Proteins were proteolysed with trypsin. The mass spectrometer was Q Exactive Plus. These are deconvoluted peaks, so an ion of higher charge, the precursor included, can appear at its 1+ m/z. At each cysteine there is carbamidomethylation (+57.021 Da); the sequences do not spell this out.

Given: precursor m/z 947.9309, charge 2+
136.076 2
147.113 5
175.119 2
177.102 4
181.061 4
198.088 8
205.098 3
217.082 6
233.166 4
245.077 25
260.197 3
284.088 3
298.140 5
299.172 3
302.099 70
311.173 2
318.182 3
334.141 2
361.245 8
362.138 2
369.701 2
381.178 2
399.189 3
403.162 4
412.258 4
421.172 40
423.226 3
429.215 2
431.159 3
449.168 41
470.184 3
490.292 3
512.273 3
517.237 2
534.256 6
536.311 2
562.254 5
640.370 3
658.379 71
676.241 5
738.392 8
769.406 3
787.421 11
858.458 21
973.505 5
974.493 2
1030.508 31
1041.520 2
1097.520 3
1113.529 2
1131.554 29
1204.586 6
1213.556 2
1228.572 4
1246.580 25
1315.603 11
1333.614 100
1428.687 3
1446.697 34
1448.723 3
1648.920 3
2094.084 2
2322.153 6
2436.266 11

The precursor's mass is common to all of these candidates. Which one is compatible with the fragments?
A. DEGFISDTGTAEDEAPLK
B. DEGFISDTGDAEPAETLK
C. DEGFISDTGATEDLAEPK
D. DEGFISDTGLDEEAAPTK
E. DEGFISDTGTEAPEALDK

The answer is DEGFISDTGDAEPAETLK, option B. Matched b and y ions: 12 for A, 16 for B, 11 for C, 11 for D and 11 for E.

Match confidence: 99%
Peak annotations:
147.113	y1
177.102	GF-CO internal
205.098	GF internal
217.082	a2
245.077	b2
260.197	y2
284.088	b3-H2O
298.140	AEP internal
302.099	b3
318.182	GFI internal
334.141	EGF internal
361.245	y3
399.189	PAET internal
421.172	a4
431.159	b4-H2O
449.168	b4
490.292	y4
512.273	PAETL internal
534.256	a5
562.254	b5
640.370	y6-H2O
658.379	y6
769.406	y7-H2O
787.421	y7
858.458	y8
1030.508	y10
1131.554	y11
1228.572	y12-H2O
1246.580	y12
1315.603	y13-H2O
1333.614	y13
1428.687	y14-H2O
1446.697	y14